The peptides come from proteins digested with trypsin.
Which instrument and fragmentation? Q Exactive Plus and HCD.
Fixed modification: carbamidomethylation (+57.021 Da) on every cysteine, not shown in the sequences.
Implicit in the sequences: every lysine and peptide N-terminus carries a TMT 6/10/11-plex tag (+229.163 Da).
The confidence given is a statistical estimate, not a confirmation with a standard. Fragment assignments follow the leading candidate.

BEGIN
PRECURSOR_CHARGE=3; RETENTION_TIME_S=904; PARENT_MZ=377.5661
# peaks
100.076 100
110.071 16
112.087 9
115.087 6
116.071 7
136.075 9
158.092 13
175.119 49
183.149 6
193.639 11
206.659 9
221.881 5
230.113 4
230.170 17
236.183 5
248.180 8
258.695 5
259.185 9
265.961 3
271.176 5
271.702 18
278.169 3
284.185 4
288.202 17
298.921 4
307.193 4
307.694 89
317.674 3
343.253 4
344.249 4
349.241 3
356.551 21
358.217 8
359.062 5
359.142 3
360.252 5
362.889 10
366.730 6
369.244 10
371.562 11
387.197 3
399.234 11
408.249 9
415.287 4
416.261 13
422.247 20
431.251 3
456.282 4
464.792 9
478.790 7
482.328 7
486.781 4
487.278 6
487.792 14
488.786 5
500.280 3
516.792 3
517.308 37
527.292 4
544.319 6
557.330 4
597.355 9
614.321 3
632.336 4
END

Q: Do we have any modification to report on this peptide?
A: No modifications to list.

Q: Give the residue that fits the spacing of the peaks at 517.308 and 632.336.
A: That is a gap of 115.028, so it matches aspartate (D) (residue mass 115.027).

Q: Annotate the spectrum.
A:
175.12 y1
288.20 y2
416.26 y3
517.31 y4
632.34 y5
193.64 b1++
307.69 b3++
358.22 b4++
422.25 b5++
478.79 b6++
158.09 y1-NH3
271.18 y2-NH3
399.23 y3-NH3
500.28 y4-NH3
614.32 y5-H2O
482.33 b2-NH3
597.36 b3-NH3
371.56 precursor-H2O+++
230.11 int. TQ
112.09 imm R-NH3
230.17 intact tag

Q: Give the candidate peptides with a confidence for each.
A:
  RLDTQLR	confident